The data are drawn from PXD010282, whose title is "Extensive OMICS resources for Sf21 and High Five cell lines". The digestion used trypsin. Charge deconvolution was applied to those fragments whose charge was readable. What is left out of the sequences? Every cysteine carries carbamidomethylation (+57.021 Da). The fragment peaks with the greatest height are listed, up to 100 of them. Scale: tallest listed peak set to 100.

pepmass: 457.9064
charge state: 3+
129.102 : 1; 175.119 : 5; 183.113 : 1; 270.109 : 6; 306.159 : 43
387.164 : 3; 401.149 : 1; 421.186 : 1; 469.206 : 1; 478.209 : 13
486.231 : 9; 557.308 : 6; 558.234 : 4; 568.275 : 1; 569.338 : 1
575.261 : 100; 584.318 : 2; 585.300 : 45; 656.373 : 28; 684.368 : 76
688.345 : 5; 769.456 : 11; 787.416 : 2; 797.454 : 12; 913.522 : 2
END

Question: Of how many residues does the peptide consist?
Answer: Residue count: 12.

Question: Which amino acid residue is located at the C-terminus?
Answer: It is arginine (R).

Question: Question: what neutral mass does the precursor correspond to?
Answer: 1370.697 Da = 3 × (m/z − 1.00728).

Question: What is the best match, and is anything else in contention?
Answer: DRDVVVIPGDMR 99%

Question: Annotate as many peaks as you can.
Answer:
175.119,y1
306.159,y2
421.186,y3
478.209,y4
575.261,y5
688.345,y6
787.416,y7
387.164,b3
486.231,b4
585.300,b5
684.368,b6
797.454,b7
558.234,y5-NH3
469.206,b4-NH3
568.275,b5-NH3
557.308,a5
656.373,a6
769.456,a7
270.109,internal PGD
401.149,internal PGDM

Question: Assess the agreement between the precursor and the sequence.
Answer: m/z (calc) = 457.9065; error = -0.2 ppm.